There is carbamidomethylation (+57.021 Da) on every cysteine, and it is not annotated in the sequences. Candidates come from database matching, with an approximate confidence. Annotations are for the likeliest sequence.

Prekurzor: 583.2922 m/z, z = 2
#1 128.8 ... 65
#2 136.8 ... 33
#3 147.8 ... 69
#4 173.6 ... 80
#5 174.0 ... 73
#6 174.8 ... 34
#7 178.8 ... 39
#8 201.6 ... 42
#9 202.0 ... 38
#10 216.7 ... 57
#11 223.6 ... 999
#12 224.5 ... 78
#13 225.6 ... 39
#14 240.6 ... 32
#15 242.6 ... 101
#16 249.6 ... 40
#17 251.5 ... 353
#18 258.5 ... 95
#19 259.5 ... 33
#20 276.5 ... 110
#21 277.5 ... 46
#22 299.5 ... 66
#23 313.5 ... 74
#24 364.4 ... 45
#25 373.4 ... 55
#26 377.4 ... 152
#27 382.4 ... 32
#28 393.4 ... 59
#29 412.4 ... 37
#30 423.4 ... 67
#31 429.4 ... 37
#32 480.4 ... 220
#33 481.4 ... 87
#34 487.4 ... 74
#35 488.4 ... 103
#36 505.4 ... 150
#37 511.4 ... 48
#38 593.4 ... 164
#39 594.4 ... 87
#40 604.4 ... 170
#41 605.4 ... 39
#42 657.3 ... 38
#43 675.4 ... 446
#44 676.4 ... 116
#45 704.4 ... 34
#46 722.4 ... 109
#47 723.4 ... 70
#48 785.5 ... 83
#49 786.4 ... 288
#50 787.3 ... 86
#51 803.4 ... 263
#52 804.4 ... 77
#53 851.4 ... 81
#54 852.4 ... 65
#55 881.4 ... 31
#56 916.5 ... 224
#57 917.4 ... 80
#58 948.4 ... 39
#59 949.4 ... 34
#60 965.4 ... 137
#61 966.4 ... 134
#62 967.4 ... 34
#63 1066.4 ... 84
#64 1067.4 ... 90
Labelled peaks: 423.4 y3 +FEK; 480.4 y4 +G; 593.4 y5 +I; 722.4 y6 +E; 851.4 y7 +E; 965.4 y8 +N; 1066.4 y9 +T; 704.4 y6-H2O; 481.4 y4 13C
Leading candidate: VTNEEIGFEK, probability 90%
Mods: none | Molecular formula: C51H80N12O19 | Share of listed intensity explained: 14% | Source protein: Nitrogenase protein alpha chain (nifD, O84929) | Residues: 211-220 | Protein's organism: Trichodesmium erythraeum | Precursor neutral mass: 1164.570 Da | Order taken from the database: F8-K10

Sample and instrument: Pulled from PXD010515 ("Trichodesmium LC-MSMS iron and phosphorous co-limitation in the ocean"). The sample was obtained from Trichodesmium erythraeum IMS101. Recorded for this sample: strain: IMS101. The enzyme used for digestion was trypsin. What were the spectra measured on? Orbitrap Fusion. Low-resolution MS/MS; allow 0.5 m/z on fragment masses.